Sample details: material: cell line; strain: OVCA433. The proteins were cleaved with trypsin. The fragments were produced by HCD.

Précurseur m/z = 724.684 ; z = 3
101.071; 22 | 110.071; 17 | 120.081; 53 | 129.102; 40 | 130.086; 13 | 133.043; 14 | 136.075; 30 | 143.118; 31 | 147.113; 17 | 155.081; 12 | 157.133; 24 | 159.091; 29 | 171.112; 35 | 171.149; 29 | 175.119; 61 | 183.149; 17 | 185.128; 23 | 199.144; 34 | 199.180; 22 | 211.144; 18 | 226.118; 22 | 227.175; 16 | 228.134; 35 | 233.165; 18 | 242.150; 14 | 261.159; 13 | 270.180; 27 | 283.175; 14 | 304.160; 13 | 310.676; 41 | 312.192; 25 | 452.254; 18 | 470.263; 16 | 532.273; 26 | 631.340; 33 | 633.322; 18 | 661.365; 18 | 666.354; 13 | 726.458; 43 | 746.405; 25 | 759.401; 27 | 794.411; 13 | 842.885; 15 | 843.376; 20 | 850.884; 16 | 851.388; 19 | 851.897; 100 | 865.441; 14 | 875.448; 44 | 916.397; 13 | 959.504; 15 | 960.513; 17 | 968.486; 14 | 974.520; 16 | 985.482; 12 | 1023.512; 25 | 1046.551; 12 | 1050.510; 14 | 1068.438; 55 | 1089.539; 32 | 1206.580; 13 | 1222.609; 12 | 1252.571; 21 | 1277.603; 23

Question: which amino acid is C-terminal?
Arginine, written R.

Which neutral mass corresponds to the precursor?
It comes to 2171.030 Da, via (m/z − 1.00728) × 3.

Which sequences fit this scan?
GTPLTPPAC(+57.02)AC(+57.02)SSLQVEVER, 99%

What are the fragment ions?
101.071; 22 [immonium Q] | 110.071; 17 [n/a] | 120.081; 53 [n/a] | 129.102; 40 [n/a] | 130.086; 13 [n/a] | 133.043; 14 [immonium C(cam)] | 136.075; 30 [n/a] | 143.118; 31 [n/a] | 147.113; 17 [n/a] | 155.081; 12 [n/a] | 157.133; 24 [n/a] | 159.091; 29 [n/a] | 171.112; 35 [n/a] | 171.149; 29 [n/a] | 175.119; 61 [y1] | 183.149; 17 [n/a] | 185.128; 23 [n/a] | 199.144; 34 [n/a] | 199.180; 22 [n/a] | 211.144; 18 [n/a] | 226.118; 22 [n/a] | 227.175; 16 [n/a] | 228.134; 35 [a3] | 233.165; 18 [n/a] | 242.150; 14 [n/a] | 261.159; 13 [n/a] | 270.180; 27 [n/a] | 283.175; 14 [n/a] | 304.160; 13 [y2] | 310.676; 41 [n/a] | 312.192; 25 [TPL internal] | 452.254; 18 [b5-H2O] | 470.263; 16 [b5] | 532.273; 26 [y4] | 631.340; 33 [y5] | 633.322; 18 [n/a] | 661.365; 18 [n/a] | 666.354; 13 [n/a] | 726.458; 43 [n/a] | 746.405; 25 [n/a] | 759.401; 27 [y6] | 794.411; 13 [n/a] | 842.885; 15 [y15-H2O^2+] | 843.376; 20 [y15-NH3^2+] | 850.884; 16 [n/a] | 851.388; 19 [n/a] | 851.897; 100 [y15^2+] | 865.441; 14 [n/a] | 875.448; 44 [n/a] | 916.397; 13 [n/a] | 959.504; 15 [y8] | 960.513; 17 [y8 iso1] | 968.486; 14 [n/a] | 974.520; 16 [n/a] | 985.482; 12 [n/a] | 1023.512; 25 [n/a] | 1046.551; 12 [y9] | 1050.510; 14 [n/a] | 1068.438; 55 [n/a] | 1089.539; 32 [n/a] | 1206.580; 13 [y10] | 1222.609; 12 [n/a] | 1252.571; 21 [n/a] | 1277.603; 23 [y11]

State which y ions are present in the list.
y1, y2, y4, y5, y6, y8, y9, y10, y11 and y15.

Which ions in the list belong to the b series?
b5.

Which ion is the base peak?
The peak at m/z 851.897 comes from y15^2+, that is, the last 15 residues (PPACACSSLQVEVER), charge 2+.

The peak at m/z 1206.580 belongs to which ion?
The peak at m/z 1206.580 comes from y10, that is, the last 10 residues (CSSLQVEVER), charge 1+.